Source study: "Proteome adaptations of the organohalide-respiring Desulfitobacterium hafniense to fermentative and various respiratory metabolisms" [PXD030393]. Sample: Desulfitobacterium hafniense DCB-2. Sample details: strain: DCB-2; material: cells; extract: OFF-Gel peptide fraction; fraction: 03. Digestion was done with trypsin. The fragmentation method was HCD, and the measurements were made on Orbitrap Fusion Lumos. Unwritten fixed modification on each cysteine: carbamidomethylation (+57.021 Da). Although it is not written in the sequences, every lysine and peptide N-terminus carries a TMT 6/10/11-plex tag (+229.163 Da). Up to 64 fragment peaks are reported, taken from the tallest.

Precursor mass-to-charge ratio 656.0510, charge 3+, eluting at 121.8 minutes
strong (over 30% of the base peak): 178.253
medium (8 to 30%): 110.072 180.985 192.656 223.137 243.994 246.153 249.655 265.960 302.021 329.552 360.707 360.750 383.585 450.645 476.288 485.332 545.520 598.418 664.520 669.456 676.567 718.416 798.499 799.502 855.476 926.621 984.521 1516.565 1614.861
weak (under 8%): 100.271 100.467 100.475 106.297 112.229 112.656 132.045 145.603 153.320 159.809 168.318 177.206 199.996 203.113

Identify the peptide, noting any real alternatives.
{"AALLAELAEHLELSTR": 0.99}

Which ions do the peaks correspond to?
110.07 -> immonium H; 476.29 -> y4; 485.33 -> b3; 598.42 -> b4; 669.46 -> b5; 718.42 -> y6; 798.50 -> b6; 855.48 -> y7; 984.52 -> y8

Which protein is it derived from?
Ferredoxin (Dhaf_3310, B8G2H8), residues 578 to 593.

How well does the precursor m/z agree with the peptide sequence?
Using the theoretical m/z of 656.0439, one obtains an error of +10.9 ppm.

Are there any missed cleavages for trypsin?
The peptide contains none.

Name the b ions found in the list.
b3, b4, b5 and b6.